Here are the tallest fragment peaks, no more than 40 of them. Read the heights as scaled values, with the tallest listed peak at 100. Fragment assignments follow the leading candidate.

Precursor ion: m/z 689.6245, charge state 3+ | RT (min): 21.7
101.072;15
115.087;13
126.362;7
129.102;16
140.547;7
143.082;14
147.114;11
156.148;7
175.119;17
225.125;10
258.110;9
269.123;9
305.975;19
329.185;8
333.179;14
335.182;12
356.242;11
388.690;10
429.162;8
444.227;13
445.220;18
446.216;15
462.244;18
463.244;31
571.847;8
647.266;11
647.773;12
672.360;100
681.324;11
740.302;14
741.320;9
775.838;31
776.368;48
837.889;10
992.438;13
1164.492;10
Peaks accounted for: 175.119 [y1] | 776.368 [y6] | 388.690 [y6++] | 992.438 [y8] | 1164.492 [y10] | 647.266 [y11++] | 740.302 [y13++] | 143.082 [b2] | 269.123 [b4-H2O] | 115.087 [a2] | 258.110 [int. EAG] | 429.162 [int. DSEP] | 647.773 [y11++ 13C]
Sequence: AASGTEAGEEGDSEPKEC[Carbamidomethyl]SR
Confidence: 90%
PTMs: carbamidomethylation on C18
Molecular formula: C79H127N25O38S
Matched intensity: 32%
Cleavages seen: 7 of 19
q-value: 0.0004
Source protein: Protein Shroom4 (SHROOM4, Q9ULL8)
Position in protein: 546-565
Order not fixed by the main ion series: S3-A7, G8-E9, G11-D12, S13-E14, P15-S19

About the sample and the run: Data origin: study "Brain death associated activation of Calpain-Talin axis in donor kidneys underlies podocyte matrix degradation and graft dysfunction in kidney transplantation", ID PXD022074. Taxonomy: Homo sapiens. The proteins had been digested by trypsin. Data acquired on Q Exactive HF.